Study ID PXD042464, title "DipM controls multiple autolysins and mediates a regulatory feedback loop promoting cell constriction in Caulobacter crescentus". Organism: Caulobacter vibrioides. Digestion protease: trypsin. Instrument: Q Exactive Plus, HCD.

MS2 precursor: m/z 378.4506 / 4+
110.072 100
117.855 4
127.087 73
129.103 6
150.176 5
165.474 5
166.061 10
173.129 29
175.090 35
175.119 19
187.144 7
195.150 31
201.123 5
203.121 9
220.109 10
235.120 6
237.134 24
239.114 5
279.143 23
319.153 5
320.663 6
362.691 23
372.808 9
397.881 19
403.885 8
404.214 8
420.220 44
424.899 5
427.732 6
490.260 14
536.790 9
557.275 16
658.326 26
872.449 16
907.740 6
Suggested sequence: AMVHTVTLTHSSAR, 99%
Molecular formula: C63H107N21O20S
Calculated monoisotopic mass: 1509.7722 Da
Source protein: Type II secretion pathway protein D (pulD, A0A0H3C3Y1)
Precursor neutral mass: 1509.773 Da
Order not fixed by the main ion series: A1-V3, T5-V6, T7-L8, S11-A13
Assignments: {"Imm-H": 110.072, "internal-TV-CO": 173.129, "a2": 175.090, "y1": 175.119, "internal-TV": 201.123, "b4(2+)": 220.109, "internal-VH": 237.134, "internal-HT": 239.114, "y5(2+)": 279.143, "y6-H2O(2+)": 320.663, "y11(3+)": 403.885, "y4": 420.220, "y8-H2O(2+)": 427.732, "y10(2+)": 536.790, "y5": 557.275, "y6": 658.326, "y8": 872.449}